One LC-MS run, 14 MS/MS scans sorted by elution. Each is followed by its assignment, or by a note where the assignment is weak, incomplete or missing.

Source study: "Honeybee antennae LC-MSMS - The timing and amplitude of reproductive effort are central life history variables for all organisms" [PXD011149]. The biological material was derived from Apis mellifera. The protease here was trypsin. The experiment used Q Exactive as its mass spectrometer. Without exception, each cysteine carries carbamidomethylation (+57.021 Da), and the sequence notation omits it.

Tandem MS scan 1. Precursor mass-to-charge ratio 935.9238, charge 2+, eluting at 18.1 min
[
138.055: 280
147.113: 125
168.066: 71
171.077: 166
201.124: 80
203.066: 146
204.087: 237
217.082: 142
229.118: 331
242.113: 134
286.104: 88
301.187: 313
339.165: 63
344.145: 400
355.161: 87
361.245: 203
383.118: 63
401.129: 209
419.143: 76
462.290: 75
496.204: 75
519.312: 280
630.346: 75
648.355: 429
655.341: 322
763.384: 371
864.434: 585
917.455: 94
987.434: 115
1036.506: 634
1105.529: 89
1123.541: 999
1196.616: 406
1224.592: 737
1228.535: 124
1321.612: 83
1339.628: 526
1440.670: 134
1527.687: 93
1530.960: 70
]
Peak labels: no assignments
Matches: unidentified

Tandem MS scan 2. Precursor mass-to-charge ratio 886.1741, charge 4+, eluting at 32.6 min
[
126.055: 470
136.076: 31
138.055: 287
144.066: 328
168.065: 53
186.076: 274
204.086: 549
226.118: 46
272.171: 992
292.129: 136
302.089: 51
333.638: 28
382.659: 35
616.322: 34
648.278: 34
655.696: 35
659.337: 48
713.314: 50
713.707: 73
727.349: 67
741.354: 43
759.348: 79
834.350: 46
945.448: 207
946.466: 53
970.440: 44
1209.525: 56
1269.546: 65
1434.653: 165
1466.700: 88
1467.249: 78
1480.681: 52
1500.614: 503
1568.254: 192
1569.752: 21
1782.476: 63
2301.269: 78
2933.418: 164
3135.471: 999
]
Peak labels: no assignments
Matches: no confident match

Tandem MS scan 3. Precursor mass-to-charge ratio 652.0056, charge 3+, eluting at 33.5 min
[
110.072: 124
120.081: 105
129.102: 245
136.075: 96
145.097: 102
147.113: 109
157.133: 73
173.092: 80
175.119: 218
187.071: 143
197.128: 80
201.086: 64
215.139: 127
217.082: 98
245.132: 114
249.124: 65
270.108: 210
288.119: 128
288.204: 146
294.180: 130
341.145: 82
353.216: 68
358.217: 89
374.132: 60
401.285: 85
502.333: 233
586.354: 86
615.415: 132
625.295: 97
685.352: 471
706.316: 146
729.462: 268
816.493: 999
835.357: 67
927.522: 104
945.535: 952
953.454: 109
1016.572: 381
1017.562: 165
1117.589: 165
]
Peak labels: no assignments
Matches: not identified

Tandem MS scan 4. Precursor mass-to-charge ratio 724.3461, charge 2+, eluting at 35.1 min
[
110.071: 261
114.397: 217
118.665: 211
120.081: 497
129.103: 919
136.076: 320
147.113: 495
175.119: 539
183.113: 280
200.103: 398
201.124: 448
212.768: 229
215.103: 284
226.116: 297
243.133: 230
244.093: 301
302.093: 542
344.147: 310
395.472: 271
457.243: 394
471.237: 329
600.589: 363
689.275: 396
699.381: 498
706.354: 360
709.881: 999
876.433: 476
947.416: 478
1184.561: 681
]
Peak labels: no assignments
Matches: no peptide assigned

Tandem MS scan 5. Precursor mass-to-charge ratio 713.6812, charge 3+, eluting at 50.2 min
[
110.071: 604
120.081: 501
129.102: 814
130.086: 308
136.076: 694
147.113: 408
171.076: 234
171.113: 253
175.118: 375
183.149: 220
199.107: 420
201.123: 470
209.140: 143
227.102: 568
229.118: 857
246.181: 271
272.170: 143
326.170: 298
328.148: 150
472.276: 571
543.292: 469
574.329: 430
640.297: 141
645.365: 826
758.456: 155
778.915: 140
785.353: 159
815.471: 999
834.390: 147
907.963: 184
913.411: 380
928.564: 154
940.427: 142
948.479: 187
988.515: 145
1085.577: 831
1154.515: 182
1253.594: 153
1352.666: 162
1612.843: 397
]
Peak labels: no assignments
Matches: not identified

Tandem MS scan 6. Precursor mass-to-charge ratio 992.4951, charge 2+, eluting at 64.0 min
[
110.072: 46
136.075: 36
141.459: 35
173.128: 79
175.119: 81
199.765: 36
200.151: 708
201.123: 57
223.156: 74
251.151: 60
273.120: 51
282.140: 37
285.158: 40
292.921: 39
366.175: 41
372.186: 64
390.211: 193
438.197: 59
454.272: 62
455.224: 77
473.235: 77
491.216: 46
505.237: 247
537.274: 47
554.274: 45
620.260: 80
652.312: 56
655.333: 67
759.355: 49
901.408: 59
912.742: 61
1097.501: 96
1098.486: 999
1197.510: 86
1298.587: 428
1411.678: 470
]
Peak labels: no assignments
Matches: no peptide assigned

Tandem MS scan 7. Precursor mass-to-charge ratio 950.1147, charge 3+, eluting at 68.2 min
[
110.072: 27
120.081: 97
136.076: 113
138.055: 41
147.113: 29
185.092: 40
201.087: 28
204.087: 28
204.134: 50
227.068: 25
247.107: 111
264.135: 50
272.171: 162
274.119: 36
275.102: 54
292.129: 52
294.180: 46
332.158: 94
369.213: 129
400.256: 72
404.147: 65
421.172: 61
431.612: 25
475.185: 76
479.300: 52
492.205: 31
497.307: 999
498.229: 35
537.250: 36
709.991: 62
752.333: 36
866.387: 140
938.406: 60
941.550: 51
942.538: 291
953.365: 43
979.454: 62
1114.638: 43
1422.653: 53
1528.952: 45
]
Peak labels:
mz,ion
147.113,y1
537.250,y5
752.333,y7
866.387,y8
979.454,y9
1422.653,y13
185.092,b2-18
120.081,F immonium
Matches: {"TTTSTNASPFSFLANNNTINTNDTSSK": "60%"}

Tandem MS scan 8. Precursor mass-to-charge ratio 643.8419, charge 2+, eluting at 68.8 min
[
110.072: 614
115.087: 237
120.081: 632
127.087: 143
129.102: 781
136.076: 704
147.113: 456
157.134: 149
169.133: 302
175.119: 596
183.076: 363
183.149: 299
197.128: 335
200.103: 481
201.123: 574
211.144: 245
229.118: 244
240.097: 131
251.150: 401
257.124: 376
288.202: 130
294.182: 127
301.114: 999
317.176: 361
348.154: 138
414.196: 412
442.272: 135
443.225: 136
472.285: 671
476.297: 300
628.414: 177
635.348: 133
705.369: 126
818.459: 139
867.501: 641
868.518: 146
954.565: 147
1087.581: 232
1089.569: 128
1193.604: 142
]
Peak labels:
mz,ion
147.113,y1
294.182,y2
867.501,y7
1087.581,y9
200.103,b2
257.124,b3
129.102,y1-18
183.076,b2-17
240.097,b3-17
348.154,int(PYS)
120.081,F immonium
136.076,Y immonium
Matches: {"AQGYPYSLLFK": "90%"}

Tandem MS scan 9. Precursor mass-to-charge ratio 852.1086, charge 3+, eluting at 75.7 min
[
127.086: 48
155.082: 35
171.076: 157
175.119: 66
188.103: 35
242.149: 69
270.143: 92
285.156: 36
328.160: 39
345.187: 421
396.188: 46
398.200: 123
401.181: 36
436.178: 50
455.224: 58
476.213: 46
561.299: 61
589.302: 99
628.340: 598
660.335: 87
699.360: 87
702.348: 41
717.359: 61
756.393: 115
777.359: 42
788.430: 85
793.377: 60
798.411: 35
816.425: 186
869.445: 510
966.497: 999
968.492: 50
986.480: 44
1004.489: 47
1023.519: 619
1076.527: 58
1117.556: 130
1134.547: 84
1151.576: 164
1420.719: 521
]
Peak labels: no assignments
Matches: none found

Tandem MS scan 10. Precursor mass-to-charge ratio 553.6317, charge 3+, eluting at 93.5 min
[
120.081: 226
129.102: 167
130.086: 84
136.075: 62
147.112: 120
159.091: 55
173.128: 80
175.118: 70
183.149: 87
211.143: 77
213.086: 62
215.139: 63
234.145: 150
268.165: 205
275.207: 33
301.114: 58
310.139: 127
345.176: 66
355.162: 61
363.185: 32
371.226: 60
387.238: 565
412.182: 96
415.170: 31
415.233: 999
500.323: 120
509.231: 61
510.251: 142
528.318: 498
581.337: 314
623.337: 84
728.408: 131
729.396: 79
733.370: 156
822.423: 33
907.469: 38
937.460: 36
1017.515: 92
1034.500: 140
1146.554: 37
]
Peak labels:
mz,ion
147.112,y1
733.370,y6
415.233,b7^2+
129.102,y1-18
130.086,y1-17
371.226,y3-18
Matches: {"KCPLTTKPSQEIEK": "35%"}

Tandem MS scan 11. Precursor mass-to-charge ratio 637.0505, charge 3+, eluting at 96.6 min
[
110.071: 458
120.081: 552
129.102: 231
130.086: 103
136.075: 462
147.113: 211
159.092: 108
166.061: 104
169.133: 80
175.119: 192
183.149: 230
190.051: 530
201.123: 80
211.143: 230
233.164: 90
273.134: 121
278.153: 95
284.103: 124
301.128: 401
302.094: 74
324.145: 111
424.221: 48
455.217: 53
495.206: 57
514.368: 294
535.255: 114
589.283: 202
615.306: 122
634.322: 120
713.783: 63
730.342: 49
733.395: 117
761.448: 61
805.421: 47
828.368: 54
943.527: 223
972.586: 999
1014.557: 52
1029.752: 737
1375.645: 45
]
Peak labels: no assignments
Matches: not identified
Part of the spectrum fits: HWGNSGSNFNEYHAPIVVEQMK (4+, m/z 636.80): y1 147.113, y2 278.153, b2 324.145, b4 495.206, y4 535.255, y5 634.322, y6 733.395, y8 943.527

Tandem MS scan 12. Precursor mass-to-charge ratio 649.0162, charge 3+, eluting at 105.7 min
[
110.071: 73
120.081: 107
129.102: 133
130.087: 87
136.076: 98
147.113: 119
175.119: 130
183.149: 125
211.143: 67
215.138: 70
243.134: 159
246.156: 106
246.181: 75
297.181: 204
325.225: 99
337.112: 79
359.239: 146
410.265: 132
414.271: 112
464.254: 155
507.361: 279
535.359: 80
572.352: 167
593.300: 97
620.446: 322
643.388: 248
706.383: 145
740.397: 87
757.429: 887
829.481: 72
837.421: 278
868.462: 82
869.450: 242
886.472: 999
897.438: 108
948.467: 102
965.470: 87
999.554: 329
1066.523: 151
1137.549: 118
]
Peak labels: no assignments
Matches: unassigned

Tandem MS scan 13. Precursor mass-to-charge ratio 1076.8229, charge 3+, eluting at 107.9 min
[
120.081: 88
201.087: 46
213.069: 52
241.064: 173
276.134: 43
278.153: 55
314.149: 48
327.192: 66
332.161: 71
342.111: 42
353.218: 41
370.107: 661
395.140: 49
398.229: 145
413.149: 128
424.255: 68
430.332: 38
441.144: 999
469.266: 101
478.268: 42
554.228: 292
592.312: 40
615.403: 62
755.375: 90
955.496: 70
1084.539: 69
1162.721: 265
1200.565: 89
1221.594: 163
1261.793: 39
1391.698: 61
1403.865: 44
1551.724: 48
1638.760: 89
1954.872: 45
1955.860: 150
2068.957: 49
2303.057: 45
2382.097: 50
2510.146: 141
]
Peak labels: no assignments
Matches: not identified

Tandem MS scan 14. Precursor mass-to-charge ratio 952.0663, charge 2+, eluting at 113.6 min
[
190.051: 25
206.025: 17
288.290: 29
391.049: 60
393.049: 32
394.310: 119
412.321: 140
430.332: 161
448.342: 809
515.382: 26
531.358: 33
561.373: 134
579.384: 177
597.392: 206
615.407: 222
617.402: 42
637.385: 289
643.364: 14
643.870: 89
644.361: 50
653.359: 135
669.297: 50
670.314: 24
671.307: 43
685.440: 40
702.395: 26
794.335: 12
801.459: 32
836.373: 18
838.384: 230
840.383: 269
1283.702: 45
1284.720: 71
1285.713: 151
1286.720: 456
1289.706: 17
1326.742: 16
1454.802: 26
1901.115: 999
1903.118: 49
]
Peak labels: no assignments
Matches: no peptide assigned